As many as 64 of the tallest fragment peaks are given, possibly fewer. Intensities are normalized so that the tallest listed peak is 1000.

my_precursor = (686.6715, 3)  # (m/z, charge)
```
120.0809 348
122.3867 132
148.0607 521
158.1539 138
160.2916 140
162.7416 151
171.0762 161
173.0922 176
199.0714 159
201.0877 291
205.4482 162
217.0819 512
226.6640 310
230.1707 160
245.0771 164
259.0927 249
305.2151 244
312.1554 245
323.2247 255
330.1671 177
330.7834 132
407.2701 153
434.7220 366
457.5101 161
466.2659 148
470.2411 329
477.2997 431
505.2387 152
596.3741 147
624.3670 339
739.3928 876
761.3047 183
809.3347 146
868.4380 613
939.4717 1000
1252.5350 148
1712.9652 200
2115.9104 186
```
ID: [TMTpro]-TAFDEAIAELDTLSEE, 90%
Modifications: a TMTpro tag on the N-terminus
Precursor error: -4.2 ppm
Intensity explained: 62%
Backbone bonds with an ion: 6 of 15
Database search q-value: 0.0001
Observed mass: 2056.993 Da
Residues whose order the peaks leave open: T1-A2, I7-E15
What each peak is:
m/z 120.0809: immonium F
m/z 148.0607: y1
m/z 173.0922: int. EA-CO
m/z 199.0714: int. DT-H2O
m/z 201.0877: int. EA
m/z 217.0819: int. DT
m/z 245.0771: int. DE
m/z 259.0927: y2-H2O
m/z 305.2151: cleaved tag
m/z 312.1554: int. LDT-H2O
m/z 330.1671: int. LDT
m/z 477.2997: b2
m/z 596.3741: a3
m/z 624.3670: b3
m/z 739.3928: b4
m/z 868.4380: b5
m/z 939.4717: b6

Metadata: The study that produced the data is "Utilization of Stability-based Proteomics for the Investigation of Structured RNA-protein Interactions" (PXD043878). Sample origin: Homo sapiens. Recorded for this sample: strain: LNCaP; material: nuclear lysate. Digestion: trypsin. Instrument: Orbitrap Exploris 480; fragmentation: HCD.